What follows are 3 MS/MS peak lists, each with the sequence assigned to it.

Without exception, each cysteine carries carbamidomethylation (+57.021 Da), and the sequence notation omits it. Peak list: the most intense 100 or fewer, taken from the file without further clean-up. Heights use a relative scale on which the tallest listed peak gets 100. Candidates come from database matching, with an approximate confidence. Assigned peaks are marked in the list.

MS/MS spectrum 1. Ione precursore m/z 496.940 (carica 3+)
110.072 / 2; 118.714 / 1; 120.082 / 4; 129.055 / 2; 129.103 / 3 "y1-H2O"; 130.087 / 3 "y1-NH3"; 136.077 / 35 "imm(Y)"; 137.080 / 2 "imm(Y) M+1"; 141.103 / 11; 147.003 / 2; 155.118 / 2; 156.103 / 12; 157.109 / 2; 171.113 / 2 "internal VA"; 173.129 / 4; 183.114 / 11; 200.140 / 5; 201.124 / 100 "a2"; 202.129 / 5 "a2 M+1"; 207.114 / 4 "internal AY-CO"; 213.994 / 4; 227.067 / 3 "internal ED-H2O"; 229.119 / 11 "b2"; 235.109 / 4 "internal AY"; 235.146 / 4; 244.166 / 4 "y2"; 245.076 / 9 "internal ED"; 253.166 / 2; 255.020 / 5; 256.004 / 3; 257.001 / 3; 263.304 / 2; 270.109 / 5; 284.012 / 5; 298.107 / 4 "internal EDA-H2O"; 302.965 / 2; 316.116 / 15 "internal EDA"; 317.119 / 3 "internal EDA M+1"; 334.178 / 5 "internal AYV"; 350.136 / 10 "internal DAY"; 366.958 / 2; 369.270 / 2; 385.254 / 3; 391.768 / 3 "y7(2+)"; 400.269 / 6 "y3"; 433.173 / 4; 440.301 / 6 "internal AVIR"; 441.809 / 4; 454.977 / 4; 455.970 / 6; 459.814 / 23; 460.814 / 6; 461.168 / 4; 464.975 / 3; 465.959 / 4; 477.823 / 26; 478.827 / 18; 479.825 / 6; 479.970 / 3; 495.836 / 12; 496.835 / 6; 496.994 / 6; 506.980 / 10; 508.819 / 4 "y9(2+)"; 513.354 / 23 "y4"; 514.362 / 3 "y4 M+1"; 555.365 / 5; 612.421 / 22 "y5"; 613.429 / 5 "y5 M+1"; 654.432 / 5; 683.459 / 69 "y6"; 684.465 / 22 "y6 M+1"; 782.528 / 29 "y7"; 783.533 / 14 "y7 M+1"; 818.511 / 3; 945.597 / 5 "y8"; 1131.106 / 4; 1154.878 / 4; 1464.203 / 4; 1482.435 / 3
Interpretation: N[Deamidated]IEDAYVAVIRPK, confident, 99%
Theoretical neutral mass: 1487.7984 Da | Explained intensity: 61% | Taxon: Homo sapiens | Precursor neutral mass: 1487.798 Da | Order not shown by the fragments: N1-I2, E3-D4, P12-K13

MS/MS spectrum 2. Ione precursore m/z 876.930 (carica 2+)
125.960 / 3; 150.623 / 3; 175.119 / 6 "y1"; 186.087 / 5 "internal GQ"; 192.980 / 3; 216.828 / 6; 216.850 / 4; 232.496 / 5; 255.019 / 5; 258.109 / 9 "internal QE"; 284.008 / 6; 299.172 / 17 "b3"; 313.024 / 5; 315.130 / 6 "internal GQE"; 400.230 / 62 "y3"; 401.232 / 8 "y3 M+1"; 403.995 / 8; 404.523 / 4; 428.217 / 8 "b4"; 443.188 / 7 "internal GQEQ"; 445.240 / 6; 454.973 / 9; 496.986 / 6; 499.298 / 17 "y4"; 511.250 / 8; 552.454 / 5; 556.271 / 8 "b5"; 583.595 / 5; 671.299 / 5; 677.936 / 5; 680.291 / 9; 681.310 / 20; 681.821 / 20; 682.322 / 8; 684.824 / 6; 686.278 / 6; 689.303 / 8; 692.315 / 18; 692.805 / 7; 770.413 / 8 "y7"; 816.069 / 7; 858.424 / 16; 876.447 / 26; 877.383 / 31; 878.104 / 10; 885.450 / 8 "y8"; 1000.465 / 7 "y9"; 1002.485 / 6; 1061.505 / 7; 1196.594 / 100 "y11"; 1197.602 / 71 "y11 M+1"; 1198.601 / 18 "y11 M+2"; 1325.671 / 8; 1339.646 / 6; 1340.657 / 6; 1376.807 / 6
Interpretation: IGQEQPVDDAAEVPQR picked at isotope +1, probable, 90%
Theoretical neutral mass: 1750.8486 Da | Explained intensity: 52% | Taxon: Homo sapiens | Precursor neutral mass: 1751.845 Da (M+1 peak) | Order not shown by the fragments: I1-Q3, P6-V7, A10-E12, P14-Q15

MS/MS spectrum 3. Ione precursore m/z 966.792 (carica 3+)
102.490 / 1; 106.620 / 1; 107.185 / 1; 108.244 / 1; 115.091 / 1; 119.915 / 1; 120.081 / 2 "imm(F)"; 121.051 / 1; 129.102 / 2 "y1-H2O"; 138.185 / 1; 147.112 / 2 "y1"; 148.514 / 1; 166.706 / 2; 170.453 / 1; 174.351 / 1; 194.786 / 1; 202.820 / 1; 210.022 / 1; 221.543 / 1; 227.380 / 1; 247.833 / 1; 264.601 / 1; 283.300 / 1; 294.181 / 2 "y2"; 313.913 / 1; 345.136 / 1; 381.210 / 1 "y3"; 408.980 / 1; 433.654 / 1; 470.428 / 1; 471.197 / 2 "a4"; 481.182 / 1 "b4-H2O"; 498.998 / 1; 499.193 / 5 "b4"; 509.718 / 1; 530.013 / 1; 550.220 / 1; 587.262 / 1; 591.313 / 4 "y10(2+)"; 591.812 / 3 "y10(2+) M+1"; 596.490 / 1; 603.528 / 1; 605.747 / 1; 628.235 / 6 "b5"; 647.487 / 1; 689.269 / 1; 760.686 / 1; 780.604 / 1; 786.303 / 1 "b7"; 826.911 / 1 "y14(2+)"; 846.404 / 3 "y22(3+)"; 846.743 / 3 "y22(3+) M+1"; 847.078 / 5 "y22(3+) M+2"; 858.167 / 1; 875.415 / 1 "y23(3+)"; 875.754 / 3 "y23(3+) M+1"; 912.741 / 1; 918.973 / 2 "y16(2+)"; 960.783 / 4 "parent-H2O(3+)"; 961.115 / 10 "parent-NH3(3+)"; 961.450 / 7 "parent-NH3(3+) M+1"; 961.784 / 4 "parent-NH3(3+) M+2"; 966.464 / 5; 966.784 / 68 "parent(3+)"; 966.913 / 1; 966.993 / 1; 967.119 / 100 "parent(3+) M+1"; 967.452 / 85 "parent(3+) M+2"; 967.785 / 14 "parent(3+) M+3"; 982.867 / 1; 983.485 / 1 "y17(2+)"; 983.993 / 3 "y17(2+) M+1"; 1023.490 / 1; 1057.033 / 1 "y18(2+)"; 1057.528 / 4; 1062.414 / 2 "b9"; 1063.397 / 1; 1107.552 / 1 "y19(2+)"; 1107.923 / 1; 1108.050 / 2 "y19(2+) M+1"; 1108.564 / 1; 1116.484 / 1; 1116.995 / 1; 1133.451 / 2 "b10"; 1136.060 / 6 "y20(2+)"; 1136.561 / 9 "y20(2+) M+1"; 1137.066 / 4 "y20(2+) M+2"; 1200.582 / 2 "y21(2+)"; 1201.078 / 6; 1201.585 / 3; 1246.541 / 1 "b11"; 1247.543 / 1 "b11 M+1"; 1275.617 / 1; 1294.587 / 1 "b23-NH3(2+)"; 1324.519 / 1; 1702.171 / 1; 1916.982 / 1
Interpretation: [Gln->pyro-Glu]-QYSHEGTFEAIQLDDERIDSLSSFK, confident, 99%
Theoretical neutral mass: 2897.3355 Da | Explained intensity: 84% | Taxon: Homo sapiens | Precursor neutral mass: 2897.354 Da | Order not shown by the fragments: Q1-Y2, Q12-D15, E16-S22

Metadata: This one is from Homo sapiens. Fragmentation was carried out by HCD.